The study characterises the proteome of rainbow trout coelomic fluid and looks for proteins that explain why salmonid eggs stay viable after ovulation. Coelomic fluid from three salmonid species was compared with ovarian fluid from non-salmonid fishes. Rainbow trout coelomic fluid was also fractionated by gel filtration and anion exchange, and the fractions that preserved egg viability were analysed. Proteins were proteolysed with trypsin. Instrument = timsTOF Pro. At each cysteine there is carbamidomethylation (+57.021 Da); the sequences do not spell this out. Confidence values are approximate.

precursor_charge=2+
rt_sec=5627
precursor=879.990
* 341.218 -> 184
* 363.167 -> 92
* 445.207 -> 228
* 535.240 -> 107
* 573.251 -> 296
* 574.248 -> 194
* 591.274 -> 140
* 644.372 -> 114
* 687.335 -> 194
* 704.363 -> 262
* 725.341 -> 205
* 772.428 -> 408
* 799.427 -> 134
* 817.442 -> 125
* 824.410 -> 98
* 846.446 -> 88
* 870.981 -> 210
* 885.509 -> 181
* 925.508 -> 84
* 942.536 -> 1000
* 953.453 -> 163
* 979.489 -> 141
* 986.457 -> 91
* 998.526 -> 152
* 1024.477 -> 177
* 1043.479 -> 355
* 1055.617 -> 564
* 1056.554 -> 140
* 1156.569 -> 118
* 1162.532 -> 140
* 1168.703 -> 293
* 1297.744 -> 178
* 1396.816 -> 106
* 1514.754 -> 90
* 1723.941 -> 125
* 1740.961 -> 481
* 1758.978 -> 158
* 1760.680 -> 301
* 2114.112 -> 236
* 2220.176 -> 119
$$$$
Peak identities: [(942.536, "y8"), (1055.617, "y9"), (772.428, "y6"), (1168.703, "y10"), (704.363, "b6"), (445.207, "b4-NH3"), (870.981, "p-H2O 2+"), (687.335, "b6-NH3"), (574.248, "b5-NH3"), (885.509, "y7"), (1297.744, "y11"), (1758.978, "p"), (591.274, "b5"), (799.427, "b7-H2O"), (817.442, "b7"), (644.372, "y5"), (1396.816, "y12"), (363.167, "b3"), (925.508, "y8-NH3")]
Best hit: QSFVELLGLQQLDLR (almost certain, 99%)
Mods: none; Monoisotopic mass: 1757.9676 Da; Explained intensity: 55%; Backbone bonds with an ion: 8 of 14; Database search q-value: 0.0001; Measured neutral mass: 1757.965 Da; Residues whose order the peaks leave open: Q1-F3, Q11-R15
Likely co-fragmented peptide: LVQLPTTTDSFLYLGAEYM(ox)STIR, charge 3, m/z 879.12; its peaks: b3 341.218, y8 986.457, y9 1043.479, b10 1056.554, y10 1156.569